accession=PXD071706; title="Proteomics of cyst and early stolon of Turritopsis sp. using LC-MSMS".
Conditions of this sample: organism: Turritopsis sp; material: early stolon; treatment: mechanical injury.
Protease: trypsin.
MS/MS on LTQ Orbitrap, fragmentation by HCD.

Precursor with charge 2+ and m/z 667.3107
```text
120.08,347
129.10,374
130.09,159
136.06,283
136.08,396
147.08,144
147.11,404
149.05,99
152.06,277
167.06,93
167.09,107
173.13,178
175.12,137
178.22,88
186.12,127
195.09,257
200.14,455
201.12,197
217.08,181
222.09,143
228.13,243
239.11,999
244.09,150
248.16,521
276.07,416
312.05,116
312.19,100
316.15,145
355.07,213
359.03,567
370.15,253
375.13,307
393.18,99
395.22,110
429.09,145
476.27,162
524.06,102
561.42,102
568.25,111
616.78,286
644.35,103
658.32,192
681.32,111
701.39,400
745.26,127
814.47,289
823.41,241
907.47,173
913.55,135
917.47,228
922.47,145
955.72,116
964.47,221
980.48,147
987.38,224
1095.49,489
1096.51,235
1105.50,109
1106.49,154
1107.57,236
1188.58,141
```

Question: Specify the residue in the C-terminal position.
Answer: K (lysine).

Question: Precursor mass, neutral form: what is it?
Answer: 1332.607 Da, found by subtracting 1.00728 from the m/z and multiplying the difference by 2.

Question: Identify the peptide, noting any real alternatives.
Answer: THMEDMIEVTK
Assignment confidence: almost certain

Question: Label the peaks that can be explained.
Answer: 147.11 -> y1 | 248.16 -> y2 | 476.27 -> y4 | 964.47 -> y8 | 1095.49 -> y9 | 616.78 -> y10++ | 239.11 -> b2 | 370.15 -> b3 | 745.26 -> b6 | 987.38 -> b8 | 129.10 -> y1-H2O | 130.09 -> y1-NH3 | 658.32 -> p-H2O++

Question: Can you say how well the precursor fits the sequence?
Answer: The error is +1.1 ppm, given a calculated m/z of 667.3100.

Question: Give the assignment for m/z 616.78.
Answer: m/z 616.78, ion y10++, the last 10 residues (HMEDMIEVTK), charge 2+.